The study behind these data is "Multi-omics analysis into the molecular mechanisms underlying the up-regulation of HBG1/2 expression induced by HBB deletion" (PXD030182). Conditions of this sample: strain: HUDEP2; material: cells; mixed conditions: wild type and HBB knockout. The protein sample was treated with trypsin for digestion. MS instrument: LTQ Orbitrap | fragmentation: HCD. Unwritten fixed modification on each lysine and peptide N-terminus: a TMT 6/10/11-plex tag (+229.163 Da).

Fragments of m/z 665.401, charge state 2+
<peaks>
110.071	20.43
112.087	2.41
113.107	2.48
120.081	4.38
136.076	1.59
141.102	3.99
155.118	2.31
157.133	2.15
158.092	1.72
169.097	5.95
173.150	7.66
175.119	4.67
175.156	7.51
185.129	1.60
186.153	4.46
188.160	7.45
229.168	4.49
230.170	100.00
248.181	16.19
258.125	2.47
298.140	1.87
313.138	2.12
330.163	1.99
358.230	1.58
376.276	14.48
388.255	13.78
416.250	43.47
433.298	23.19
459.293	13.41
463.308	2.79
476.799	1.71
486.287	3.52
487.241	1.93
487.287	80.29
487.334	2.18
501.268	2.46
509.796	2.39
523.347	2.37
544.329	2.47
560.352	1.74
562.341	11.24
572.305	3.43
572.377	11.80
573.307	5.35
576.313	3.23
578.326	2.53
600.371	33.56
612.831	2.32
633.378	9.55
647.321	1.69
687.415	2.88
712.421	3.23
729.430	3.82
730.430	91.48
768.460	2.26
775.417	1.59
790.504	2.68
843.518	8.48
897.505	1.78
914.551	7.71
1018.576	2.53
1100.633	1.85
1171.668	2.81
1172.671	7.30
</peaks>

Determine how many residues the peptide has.
It has 8 residues.

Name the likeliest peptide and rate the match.
WAIPAEGK
Estimated probability: 99%

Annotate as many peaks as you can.
141.10	PA-CO internal
157.13	AI-CO internal
169.10	PA internal
185.13	AI internal
230.17	intact tag
298.14	PAE internal
376.28	y1+
388.26	a1+
416.25	b1+
433.30	y2+
459.29	a2+
487.29	b2+
544.33	y3-H2O+
562.34	y3+
572.38	a3+
600.37	b3+
633.38	y4+
712.42	y5-H2O+
730.43	y5+
768.46	b5+
843.52	y6+
897.51	b6+
914.55	y7+

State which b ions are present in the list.
b1, b2, b3, b5 and b6.

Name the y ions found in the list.
y1, y2, y3, y4, y5, y6 and y7.

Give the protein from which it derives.
Mitochondrial thiamine pyrophosphate carrier (SLC25A19, Q9HC21), residues 205 to 212.